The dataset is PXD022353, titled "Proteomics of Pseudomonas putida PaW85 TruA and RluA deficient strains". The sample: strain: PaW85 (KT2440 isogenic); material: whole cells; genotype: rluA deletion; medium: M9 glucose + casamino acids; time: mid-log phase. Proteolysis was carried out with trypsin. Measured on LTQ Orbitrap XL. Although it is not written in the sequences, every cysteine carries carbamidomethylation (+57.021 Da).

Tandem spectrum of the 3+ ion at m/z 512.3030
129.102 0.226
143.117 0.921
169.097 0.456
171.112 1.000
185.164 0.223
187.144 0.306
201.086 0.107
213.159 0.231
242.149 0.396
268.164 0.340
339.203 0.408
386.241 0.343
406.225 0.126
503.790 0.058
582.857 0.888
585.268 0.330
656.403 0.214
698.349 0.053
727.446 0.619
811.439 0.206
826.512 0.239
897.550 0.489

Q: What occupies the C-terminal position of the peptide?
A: It is lysine (K).

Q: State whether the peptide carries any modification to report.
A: No, there is none to report.

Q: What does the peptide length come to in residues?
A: 17 residues long.

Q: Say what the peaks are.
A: y4+ at 386.241; y7+ +AAK at 656.403; y8+ +A at 727.446; y9+ +V at 826.512; y10+ +A at 897.550; y13++ +PAV at 582.857; b2+ +VA at 171.112; b3+ +A at 242.149; y1-H2O+ at 129.102; a2+ at 143.117; internal-PA at 169.097; internal-AE at 201.086; internal-PAV at 268.164; internal-PAVA at 339.203

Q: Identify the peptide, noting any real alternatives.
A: VAAEPAVAVAAAKPAAK
Posterior probability: 99%

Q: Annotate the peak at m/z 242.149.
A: What appears at m/z 242.149 is b3+, namely the first 3 residues (VAA), charge 1+.

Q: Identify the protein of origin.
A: Uncharacterized protein (PP_0673, Q88Q25), residues 73 to 89.

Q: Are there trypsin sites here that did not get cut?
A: None present.

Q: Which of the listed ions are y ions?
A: y4, y7, y8, y9, y10 and y13.